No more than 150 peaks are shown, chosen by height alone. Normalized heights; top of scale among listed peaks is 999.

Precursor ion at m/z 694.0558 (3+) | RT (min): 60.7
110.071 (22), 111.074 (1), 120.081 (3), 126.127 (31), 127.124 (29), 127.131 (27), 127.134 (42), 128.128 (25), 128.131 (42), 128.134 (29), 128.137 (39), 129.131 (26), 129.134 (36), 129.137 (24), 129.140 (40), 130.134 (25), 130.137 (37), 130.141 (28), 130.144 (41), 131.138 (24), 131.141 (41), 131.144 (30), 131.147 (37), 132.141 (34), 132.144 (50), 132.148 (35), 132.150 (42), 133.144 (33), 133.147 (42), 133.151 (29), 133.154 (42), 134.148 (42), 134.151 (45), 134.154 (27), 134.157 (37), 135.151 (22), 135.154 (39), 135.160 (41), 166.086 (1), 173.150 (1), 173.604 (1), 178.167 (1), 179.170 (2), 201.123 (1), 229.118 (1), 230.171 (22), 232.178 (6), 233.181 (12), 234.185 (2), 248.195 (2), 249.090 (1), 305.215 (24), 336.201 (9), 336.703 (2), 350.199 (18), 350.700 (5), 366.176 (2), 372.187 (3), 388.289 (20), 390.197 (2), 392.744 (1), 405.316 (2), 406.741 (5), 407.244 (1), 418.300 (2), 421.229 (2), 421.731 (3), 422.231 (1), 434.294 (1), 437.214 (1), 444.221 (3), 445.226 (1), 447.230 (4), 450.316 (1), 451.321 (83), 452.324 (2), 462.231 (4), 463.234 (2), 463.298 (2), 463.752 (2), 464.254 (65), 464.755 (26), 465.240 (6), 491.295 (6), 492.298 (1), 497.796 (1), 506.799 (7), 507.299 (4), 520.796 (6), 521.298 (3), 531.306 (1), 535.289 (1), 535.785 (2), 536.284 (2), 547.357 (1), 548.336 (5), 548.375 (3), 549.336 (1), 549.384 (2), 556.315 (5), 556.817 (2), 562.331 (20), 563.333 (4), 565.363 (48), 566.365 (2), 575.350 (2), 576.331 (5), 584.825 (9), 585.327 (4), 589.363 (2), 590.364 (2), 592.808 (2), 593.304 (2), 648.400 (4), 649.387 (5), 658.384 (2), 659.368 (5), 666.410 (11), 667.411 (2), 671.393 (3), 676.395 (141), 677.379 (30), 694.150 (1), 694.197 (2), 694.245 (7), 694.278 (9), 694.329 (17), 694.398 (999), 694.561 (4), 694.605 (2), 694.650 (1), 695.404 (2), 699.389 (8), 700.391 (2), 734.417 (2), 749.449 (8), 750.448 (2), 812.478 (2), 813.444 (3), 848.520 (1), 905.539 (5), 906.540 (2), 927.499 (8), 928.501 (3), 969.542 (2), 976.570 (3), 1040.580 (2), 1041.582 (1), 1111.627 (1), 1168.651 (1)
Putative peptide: (+304.21)-WAHLDIAGVM(+15.99)TNK(+304.21)
How sure: 0.99
Formula: C81[13C]14H152N20[15N]4O25S
Error: +1.1 ppm
Intensity explained: 55%
Bonds covered: 12 of 12
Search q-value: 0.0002
Species: Homo sapiens
Ion assignments:
451.321: y1
464.254: b5(2+)
132.144: tag reporter
565.363: y2
134.151: tag reporter
133.154: tag reporter
132.150: tag reporter
127.134: tag reporter
133.147: tag reporter
134.148: tag reporter
128.131: tag reporter
131.141: tag reporter
135.160: tag reporter
130.144: tag reporter
129.140: tag reporter
135.154: tag reporter
128.137: tag reporter
130.137: tag reporter
131.147: tag reporter
134.157: tag reporter
129.134: tag reporter
132.148: tag reporter
132.141: tag reporter
133.144: tag reporter
126.127: tag reporter
131.144: tag reporter
133.151: tag reporter
127.124: tag reporter
128.134: tag reporter
130.141: tag reporter
134.154: tag reporter
127.131: tag reporter
129.131: tag reporter
464.755: b5(2+) M+1
128.128: tag reporter
130.134: tag reporter
129.137: tag reporter
305.215: cleaved tag
131.138: tag reporter
110.071: imm(H)
135.151: tag reporter
562.331: b2
350.199: b3(2+)
666.410: y3
584.825: b8(2+)
749.449: y4-CH4SO
699.389: b3
927.499: b5
491.295: b1
520.796: b6(2+)
556.315: b7(2+)
548.336: y2-NH3
350.700: b3(2+) M+1
649.387: y3-NH3
905.539: y6-CH4SO
406.741: b4(2+)
585.327: b8(2+) M+1
563.333: b2 M+1
648.400: y3-H2O
813.444: y4
521.298: b6(2+) M+1
671.393: a3
976.570: y7-CH4SO
928.501: b5 M+1
1040.580: b6
366.176: HLD internal
700.391: b3 M+1
556.817: b7(2+) M+1
667.411: y3 M+1
750.448: y4-CH4SO M+1
566.365: y2 M+1
812.478: b4
452.324: y1 M+1
906.540: y6-CH4SO M+1
969.542: y6
463.298: a1
848.520: y5-CH4SO
407.244: b4(2+) M+1
1168.651: b8
437.214: AHLD internal
434.294: y1-NH3
1041.582: b6 M+1
229.118: LD internal
492.298: b1 M+1
1111.627: b7
111.074: imm(H) M+1
249.090: M(+15.99)T internal
201.123: LD-CO internal
549.336: y2-NH3 M+1

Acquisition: The origin of the sample is Homo sapiens. Recorded for this sample: material: cells. Protein digestion was performed with trypsin. Frag. method: HCD.